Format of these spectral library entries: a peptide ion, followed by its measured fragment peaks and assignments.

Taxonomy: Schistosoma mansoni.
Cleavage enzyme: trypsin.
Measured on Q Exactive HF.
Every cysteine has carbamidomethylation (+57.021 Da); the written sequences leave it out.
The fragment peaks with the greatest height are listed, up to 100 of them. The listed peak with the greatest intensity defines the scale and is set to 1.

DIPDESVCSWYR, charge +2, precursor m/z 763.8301
106.806 0.02
110.071 0.04
112.606 0.03
120.081 0.05
123.129 0.02
129.102 0.06
136.075 0.13 Y immonium
141.102 0.05
147.112 0.03
158.092 0.03 y1-NH3
159.112 0.02
175.119 0.14 y1
183.112 0.04
185.092 0.20 internal PD-CO
197.886 0.22
200.139 0.03
200.188 0.02
201.123 0.53 a2
207.834 0.02
213.087 0.43 internal PD
217.082 0.02 internal ES
227.102 0.04
240.135 0.02
258.144 0.02
314.134 0.04
317.175 0.04
338.182 0.10 y2
342.129 0.39 internal PDE
354.217 0.02
382.172 0.03
385.220 0.03
401.917 0.10
411.151 0.10
429.162 0.11 internal PDES
482.222 0.05
510.217 0.04
524.262 0.04 y3
588.322 0.04
611.293 0.28 y4
649.535 0.05
649.777 0.07 y10 2+
771.322 1.00 y5
870.392 0.43 y6
888.486 0.08
889.479 0.05
957.424 0.78 y7
998.886 0.05
1068.454 0.12 y8-H2O
1086.464 0.92 y8
1093.749 0.06
1201.494 0.92 y9
1201.634 0.05
1212.288 0.05
1280.445 0.06
1298.550 0.96 y10
1420.659 0.06
Certainty: 0.99

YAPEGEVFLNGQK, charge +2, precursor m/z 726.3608
101.071 0.01 Q immonium
102.055 0.03 E immonium
120.081 0.02 F immonium
129.102 0.10 y1-H2O
130.086 0.04 y1-NH3
136.076 0.33 Y immonium
141.066 0.01
141.102 0.01 internal AP-CO
147.112 0.06 y1
169.096 0.01 internal AP
186.087 0.01 internal GQ
197.128 0.01
197.908 0.06
199.107 0.40 internal PE-CO
201.123 0.02 internal EV-CO
207.112 0.25 a2
214.154 0.01
227.102 0.34 internal PE
229.117 0.01 internal EV
235.107 0.07 b2
244.092 0.01
257.160 0.01 y2-H2O
258.144 0.04 y2-NH3
261.158 0.01 internal FL
275.171 0.01 y2
284.123 0.12 internal PEG
285.155 0.01 internal LNG
286.139 0.06 internal GEV
298.103 0.01 internal EGE-H2O
300.130 0.02 internal NGQ
316.114 0.02 internal EGE
332.192 0.15 y3
367.059 0.01
367.160 0.04
369.176 0.02
385.171 0.05
395.155 0.03
396.190 0.01
397.170 0.02
402.893 0.02
412.182 0.02
413.165 0.22 internal PEGE
429.208 0.07 y4-NH3
433.208 0.01 internal GEVF
446.234 0.23 y4
474.272 0.02 internal VFLN
484.203 0.01
484.239 0.02
494.223 0.01
512.234 0.10 internal PEGEV
516.289 0.01
524.287 0.01
542.292 0.05 y5-NH3
544.238 0.02
559.318 0.25 y5
588.315 0.01
609.309 0.09 y11 2+
621.113 0.01
631.312 0.05
659.301 0.11 internal PEGEVF
675.338 0.01
689.363 0.06 y6-NH3
706.386 0.57 y6
717.354 0.01 p-H2O 2+
730.385 0.02
754.381 0.02
772.387 0.02
788.422 0.01 y7-NH3
805.454 0.37 y7
831.430 0.05
934.499 0.09 y8
946.479 0.03
973.509 0.03 y9-H2O
974.495 0.09 y9-NH3
991.517 1.00 y9
1102.552 0.09 y10-H2O
1103.543 0.09 y10-NH3
1120.559 0.59 y10
1130.538 0.04
1200.590 0.04 y11-NH3
1217.610 0.30 y11
Certainty: 0.99

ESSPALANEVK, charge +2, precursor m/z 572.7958
84.044 0.10 E-H2O immonium
84.081 0.28 K-NH3 immonium
86.097 0.35 L/I immonium
88.960 0.04
89.472 0.02
99.732 0.03
101.071 0.04
102.055 0.14 a1
110.071 0.04
112.587 0.02
112.592 0.03
115.087 0.03
120.081 0.05
128.103 0.03
130.086 0.13 y1-NH3
141.102 0.20 internal PA-CO
143.118 0.03
147.054 0.03
147.113 0.29 y1
158.092 0.03
167.081 0.04 internal SP-H2O
169.097 0.24 internal PA
170.546 0.03
171.076 0.04
175.110 0.03
175.118 0.21
181.060 0.06
185.091 0.03 internal SP
186.123 0.14
187.107 0.28
189.087 0.05 a2
199.071 0.21 b2-H2O
199.180 0.19
201.087 0.05
201.123 0.17 internal EV-CO
215.102 0.08
216.134 0.06
217.082 0.03 b2
219.488 0.03
226.081 0.02
227.174 0.54
229.118 0.03 internal EV
234.144 0.37
238.118 0.06 internal SPA-H2O
240.097 0.03
240.134 0.04
244.166 0.03
246.181 0.21 y2
248.160 0.02
256.129 0.05 internal SPA
257.196 0.28
268.093 0.03
282.181 0.08 internal PAL
286.103 0.04 b3-H2O
288.202 0.24
306.342 0.04
313.186 0.06
315.130 0.07 internal ANE
319.490 0.03
327.203 0.03
329.217 0.03
340.258 0.06
343.161 0.05
347.228 0.43
353.218 0.03 internal PALA
355.160 0.07
357.214 0.04 y3-H2O
371.166 0.05
380.769 0.03
383.155 0.14 b4-H2O
401.603 0.08
401.631 0.04
401.676 0.04
401.728 0.04
421.242 0.06 y8 2+
426.200 0.03
429.269 0.03
454.192 0.06 b5-H2O
460.313 0.07
467.263 0.04 internal PALAN
472.275 0.05
489.266 0.21 y4
560.302 0.59 y5
579.278 0.04
596.303 0.20 internal PALANE
602.325 0.09
673.386 1.00 y6
695.373 0.08
731.365 0.07
742.548 0.05
744.423 0.78 y7
827.723 0.06
841.476 0.89 y8
845.447 0.07
858.343 0.05
859.426 0.30
928.508 0.19 y9
930.467 0.34
945.551 0.08
967.426 0.07
Certainty: 0.99

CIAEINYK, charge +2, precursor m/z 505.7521
70.066 0.07
72.081 0.03
74.061 0.04
80.806 0.02
80.811 0.03
84.045 0.04 E-H2O immonium
84.081 0.13 K-NH3 immonium
86.097 0.66 L/I immonium
87.055 0.02 N immonium
101.071 0.03
102.055 0.03 E immonium
105.066 0.01
110.071 0.04
116.017 0.02
120.081 0.04
128.112 0.01
129.102 0.19 y1-H2O
130.086 0.06 y1-NH3
133.043 0.15 a1
136.075 0.16 Y immonium
143.117 0.02
144.011 0.01
147.113 0.10 y1
155.118 0.08
161.038 0.10
173.092 0.02 internal AE-CO
173.128 0.07
175.119 0.06
183.112 0.04
187.144 0.03
193.097 0.11
195.088 0.01
197.128 0.03
198.604 0.05
201.087 0.05 internal AE
201.105 0.09
221.092 0.03
228.116 0.06
228.133 0.07 internal IN
229.100 0.15
242.186 0.05
244.092 0.01
244.165 0.07
246.126 1.00 a2
249.122 0.02
257.095 0.01
260.197 0.02
274.121 0.08 b2
278.112 0.01 internal NY
292.165 0.01 y2-H2O
303.386 0.01
310.175 0.16 y2
314.170 0.07 internal IAE
328.132 0.01
339.165 0.02
341.218 0.02
345.158 0.04 b3
407.191 0.10 y3-NH3
416.177 0.02
418.205 0.01
424.217 0.17 y3
428.214 0.07 internal AEIN
432.213 0.01
437.790 0.01
478.193 0.01
495.268 0.01
499.229 0.05
515.802 0.02
520.276 0.02 y4-NH3
531.287 0.02
537.303 0.14 y4
546.255 0.02
554.203 0.01
569.273 0.02 b5-H2O
574.319 0.01
575.322 0.02
591.276 0.04
606.297 0.03
617.325 0.03
648.333 0.02 y5-H2O
666.346 0.09 y5
675.368 0.05
676.370 0.08
691.316 0.02
720.357 0.02 y6-NH3
737.380 0.59 y6
740.429 0.02
778.351 0.07
850.465 0.04 y7
913.518 0.01
1024.987 0.01
Certainty: 0.99